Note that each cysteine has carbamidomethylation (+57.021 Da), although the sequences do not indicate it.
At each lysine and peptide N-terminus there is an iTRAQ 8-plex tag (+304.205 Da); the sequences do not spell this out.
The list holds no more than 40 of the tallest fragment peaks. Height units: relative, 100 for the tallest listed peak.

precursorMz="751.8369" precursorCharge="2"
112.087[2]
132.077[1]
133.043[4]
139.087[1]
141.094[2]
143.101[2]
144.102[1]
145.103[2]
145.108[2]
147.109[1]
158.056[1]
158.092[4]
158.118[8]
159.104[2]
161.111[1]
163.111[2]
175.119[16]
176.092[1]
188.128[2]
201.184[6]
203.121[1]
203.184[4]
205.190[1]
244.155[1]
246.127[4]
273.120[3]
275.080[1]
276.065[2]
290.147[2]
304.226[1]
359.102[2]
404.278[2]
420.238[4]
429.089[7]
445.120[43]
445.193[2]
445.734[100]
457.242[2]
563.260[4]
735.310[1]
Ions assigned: y1 +R = 175.119 | y2 +D = 290.147 | y4 +CL = 563.260 | b1 +V = 404.278 | y1-NH3 = 158.092 | y2-NH3 = 273.120 | imm R-NH3 = 112.087 | imm C(cam) = 133.043
Call: VNCM[Oxidation]DCLDR, 0.90
Molecular formula: C51[13C]7H99N18[15N]O21S3; Calculated monoisotopic mass: 1501.6630 Da; Matched intensity: 14%; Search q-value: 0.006; Precursor neutral mass: 1501.659 Da; Order not shown by the fragments: N2-D5, C6-L7

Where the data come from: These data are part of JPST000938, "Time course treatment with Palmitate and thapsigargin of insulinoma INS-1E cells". The sample comes from Rattus rattus. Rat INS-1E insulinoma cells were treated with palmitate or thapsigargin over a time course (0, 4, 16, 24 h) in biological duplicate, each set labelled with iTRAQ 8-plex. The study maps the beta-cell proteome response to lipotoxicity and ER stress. Conditions of this sample: material: INS-1E insulinoma cells; strain: INS-1E. Proteins were subjected to digestion with trypsin. Tandem mass spectra were obtained on LTQ Orbitrap Velos by means of HCD fragmentation.